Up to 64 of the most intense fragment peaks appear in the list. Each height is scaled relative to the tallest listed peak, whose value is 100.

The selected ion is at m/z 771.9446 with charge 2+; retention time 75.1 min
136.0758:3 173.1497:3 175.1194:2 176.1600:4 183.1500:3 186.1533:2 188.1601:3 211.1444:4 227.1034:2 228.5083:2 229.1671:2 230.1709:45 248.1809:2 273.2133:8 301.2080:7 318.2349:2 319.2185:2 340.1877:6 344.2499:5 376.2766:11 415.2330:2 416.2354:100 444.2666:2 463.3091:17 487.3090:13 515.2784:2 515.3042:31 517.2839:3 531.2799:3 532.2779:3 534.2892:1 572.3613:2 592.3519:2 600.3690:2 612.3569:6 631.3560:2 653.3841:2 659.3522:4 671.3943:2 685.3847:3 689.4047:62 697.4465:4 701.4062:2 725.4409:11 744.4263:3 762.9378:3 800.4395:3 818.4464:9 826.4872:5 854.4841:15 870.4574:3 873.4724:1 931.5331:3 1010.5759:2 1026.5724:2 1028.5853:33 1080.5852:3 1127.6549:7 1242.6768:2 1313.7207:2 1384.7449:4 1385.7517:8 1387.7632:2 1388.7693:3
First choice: (tmt)-ADVPLEPESK(tmt)
How sure: 0.99
Molecular formula: C63[13C]8H117N13[15N]2O22; Monoisotopic mass: 1541.8707 Da; Precursor error: +2.6 ppm; Intensity explained: 82%; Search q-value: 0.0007; Source protein: Reticulon-like protein 1 (RTN1, Q04947); Observed mass: 1541.875 Da; Specificity: one end was not made by the enzyme
Fragment matches: 416.2354 [b2], 689.4047 [y4], 230.1709 [whole tag], 1028.5853 [y7], 515.3042 [b3], 463.3091 [y2], 854.4841 [b6], 487.3090 [a3], 376.2766 [y1], 725.4409 [b5], 818.4464 [y5], 273.2133 [a1], 1127.6549 [y8], 301.2080 [b1], 612.3569 [b4], 340.1877 [int. PLE], 826.4872 [a6], 697.4465 [a5], 211.1444 [int. PL], 931.5331 [y6], 183.1500 [int. PL-CO], 800.4395 [y5-H2O], 1080.5852 [b8], 762.9378 [prec-H2O++], 1242.6768 [y9], 592.3519 [y3], 1010.5759 [y7-H2O], 227.1034 [int. EP], 671.3943 [y4-H2O]

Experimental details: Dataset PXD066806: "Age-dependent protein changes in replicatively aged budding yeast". Origin (species): Saccharomyces cerevisiae. Sample conditions: strain: BY4743 (diploid); material: isolated nuclei. Enzyme used for proteolysis: trypsin. What were the spectra measured on? Q Exactive.